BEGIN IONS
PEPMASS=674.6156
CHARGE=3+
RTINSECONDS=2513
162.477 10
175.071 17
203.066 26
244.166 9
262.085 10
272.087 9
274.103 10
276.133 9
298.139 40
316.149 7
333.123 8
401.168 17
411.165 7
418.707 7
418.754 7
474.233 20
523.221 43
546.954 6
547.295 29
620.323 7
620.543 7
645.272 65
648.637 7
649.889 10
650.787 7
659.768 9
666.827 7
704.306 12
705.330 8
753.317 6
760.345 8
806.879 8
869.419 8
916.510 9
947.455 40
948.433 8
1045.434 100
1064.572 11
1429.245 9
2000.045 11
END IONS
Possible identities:
  DSLSDSVSGEPSTDPHS[+79.9663]PK (90%)
Elemental formula: C79H125N22O38P
Mass error: -0.6 ppm
Share of listed intensity explained: 69%
Bonds covered: 7 of 18
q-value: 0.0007
Residues whose order the peaks leave open: D1-S2, S4-V7, S8-E10, P11-D14, P15-H16, P18-K19
Interpreted peaks: 244.166 is y2+, 411.165 is y3+, 645.272 is y5+, 1045.434 is y9+, 523.221 is y9++, 659.768 is y12++, 203.066 is b2+, 316.149 is b3+, 704.306 is b7+, 547.295 is y5-H3PO4+, 947.455 is y9-H3PO4+, 474.233 is y9-H3PO4++, 298.139 is b3-H2O+, 175.071 is a2+, 274.103 is SGE internal, 401.168 is PSTD internal

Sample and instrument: The specimen is from Carassius carassius. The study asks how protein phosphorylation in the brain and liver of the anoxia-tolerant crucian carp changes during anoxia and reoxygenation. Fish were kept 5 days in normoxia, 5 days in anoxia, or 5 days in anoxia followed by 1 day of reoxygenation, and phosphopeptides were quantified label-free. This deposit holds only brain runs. Sample conditions: material: brain; extract: phosphopeptides (TiO2 enrichment). Digestion was done with trypsin. These spectra were measured on Q Exactive.